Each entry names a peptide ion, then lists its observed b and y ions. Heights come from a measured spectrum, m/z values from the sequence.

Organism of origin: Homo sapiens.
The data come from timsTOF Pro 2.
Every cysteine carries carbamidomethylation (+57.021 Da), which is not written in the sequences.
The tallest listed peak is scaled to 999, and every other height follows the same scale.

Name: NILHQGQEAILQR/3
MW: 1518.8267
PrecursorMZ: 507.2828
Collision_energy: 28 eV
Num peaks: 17
303.18 883 y(2)
416.26 725 y(3)
460.73 531 b(8)(2+)
478.28 657 b(4)
529.35 999 y(4)
590.32 442 y(10)(2+)
600.38 636 y(5)
606.34 662 b(5)
646.86 957 y(11)(2+)
663.36 342 b(6)
729.43 720 y(6)
791.42 384 b(7)
857.48 389 y(7)
914.51 541 y(8)
920.46 405 b(8)
991.50 442 b(9)
1042.56 620 y(9)

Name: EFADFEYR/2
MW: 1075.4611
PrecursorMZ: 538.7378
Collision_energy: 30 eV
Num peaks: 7
338.18 530 y(2)
463.18 554 b(4)
467.22 638 y(3)
614.29 999 y(4)
729.32 650 y(5)
800.36 734 y(6)
947.43 457 y(7)

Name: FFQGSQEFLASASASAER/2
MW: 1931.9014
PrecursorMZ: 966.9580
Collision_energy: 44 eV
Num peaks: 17
375.20 314 y(3)
423.20 999 b(3)
533.27 337 y(5)
567.26 252 b(5)
620.30 228 y(6)
778.37 627 y(8)
824.36 248 b(7)
849.41 430 y(9)
962.49 523 y(10)
971.43 240 b(8)
1084.51 290 b(9)
1109.56 337 y(11)
1155.55 151 b(10)
1238.60 228 y(12)
1242.58 225 b(11)
1366.66 314 y(13)
1453.69 341 y(14)

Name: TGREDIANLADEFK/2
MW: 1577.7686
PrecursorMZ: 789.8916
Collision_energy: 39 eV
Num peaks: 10
423.22 585 y(3)
559.25 516 b(5)
722.37 354 y(6)
743.37 687 b(7)
907.45 999 y(8)
970.50 596 b(9)
1020.54 398 y(9)
1041.53 274 b(10)
1156.56 473 b(11)
1285.60 655 b(12)

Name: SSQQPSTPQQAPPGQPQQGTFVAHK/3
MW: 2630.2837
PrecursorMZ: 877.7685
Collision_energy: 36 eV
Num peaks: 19
431.19 632 b(4)
528.24 999 b(5)
556.80 632 y(10)(2+)
620.83 806 y(11)(2+)
702.39 719 y(6)
716.32 714 b(7)
746.39 801 y(14)(2+)
759.41 400 y(7)
781.91 478 y(15)(2+)
845.94 787 y(16)(2+)
941.43 497 b(9)
958.49 700 y(18)(2+)
1101.06 613 y(21)(2+)
1112.58 367 y(10)
1140.53 709 b(11)
1165.09 550 y(22)(2+)
1229.12 743 y(23)(2+)
1394.72 304 y(13)
1491.77 208 y(14)

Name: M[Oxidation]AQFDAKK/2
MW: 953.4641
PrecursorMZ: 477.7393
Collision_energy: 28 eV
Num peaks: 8
346.24 401 y(3)
347.14 992 b(3)
461.27 999 y(4)
608.34 633 y(5)
609.23 485 b(5)
680.27 591 b(6)
736.40 500 y(6)
807.44 281 y(7)

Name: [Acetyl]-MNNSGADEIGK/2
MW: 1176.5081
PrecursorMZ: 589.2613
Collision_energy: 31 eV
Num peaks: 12
288.10 362 b(2)
317.22 407 y(3)
402.14 380 b(3)
446.26 809 y(4)
489.18 560 b(4)
561.29 560 y(5)
617.23 570 b(6)
632.33 538 y(6)
689.35 439 y(7)
776.38 999 y(8)
890.42 411 y(9)
1004.46 335 y(10)

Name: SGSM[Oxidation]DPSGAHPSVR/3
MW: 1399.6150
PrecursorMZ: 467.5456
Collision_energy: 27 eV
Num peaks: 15
232.09 297 b(3)
379.13 346 b(4)
405.71 439 y(8)(2+)
454.24 999 y(9)(2+)
458.27 909 y(4)
511.75 519 y(10)(2+)
585.27 405 y(11)(2+)
595.33 275 y(5)
628.79 551 y(12)(2+)
657.30 374 y(13)(2+)
666.37 269 y(6)
723.39 250 y(7)
810.42 436 y(8)
907.47 343 y(9)
1022.50 337 y(10)